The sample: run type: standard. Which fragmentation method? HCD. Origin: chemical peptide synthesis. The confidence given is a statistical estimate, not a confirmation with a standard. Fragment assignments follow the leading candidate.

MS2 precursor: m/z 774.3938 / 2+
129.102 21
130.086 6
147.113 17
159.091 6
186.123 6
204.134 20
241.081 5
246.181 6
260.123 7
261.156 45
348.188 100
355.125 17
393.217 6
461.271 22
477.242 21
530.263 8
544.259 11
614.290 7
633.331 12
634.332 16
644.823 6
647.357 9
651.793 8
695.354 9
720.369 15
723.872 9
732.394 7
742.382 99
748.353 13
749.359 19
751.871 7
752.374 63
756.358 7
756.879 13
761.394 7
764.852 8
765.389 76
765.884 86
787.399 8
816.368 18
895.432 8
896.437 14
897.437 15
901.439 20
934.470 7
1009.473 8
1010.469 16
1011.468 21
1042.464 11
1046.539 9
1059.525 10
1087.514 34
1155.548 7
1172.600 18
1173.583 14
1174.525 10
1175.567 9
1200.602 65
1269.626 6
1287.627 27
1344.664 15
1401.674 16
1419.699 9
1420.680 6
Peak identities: 129.102 [y1-H2O], 130.086 [y1-NH3], 147.113 [y1], 159.091 [immonium W], 186.123 [y2-H2O], 204.134 [y2], 260.123 [b3], 261.156 [y3], 348.188 [y4], 461.271 [y5], 544.259 [b9++], 647.357 [y6], 695.354 [y12++], 723.872 [y13++], 761.394 [y7], 765.389 [precursor-H2O++], 765.884 [precursor-NH3++], 787.399 [b7], 901.439 [b8], 1046.539 [y9], 1059.525 [a9], 1087.514 [b9], 1172.600 [a10], 1175.567 [y10], 1200.602 [b10], 1269.626 [b11-H2O], 1287.627 [b11], 1344.664 [b12], 1401.674 [b13]
Ranking: {"TGTLERENWISGGK": "99%"}
PTMs: none
Elemental formula: C66H106N20O23
Precursor error: -0.6 ppm
Cleavages seen: 12 of 13
Neutral mass: 1546.773 Da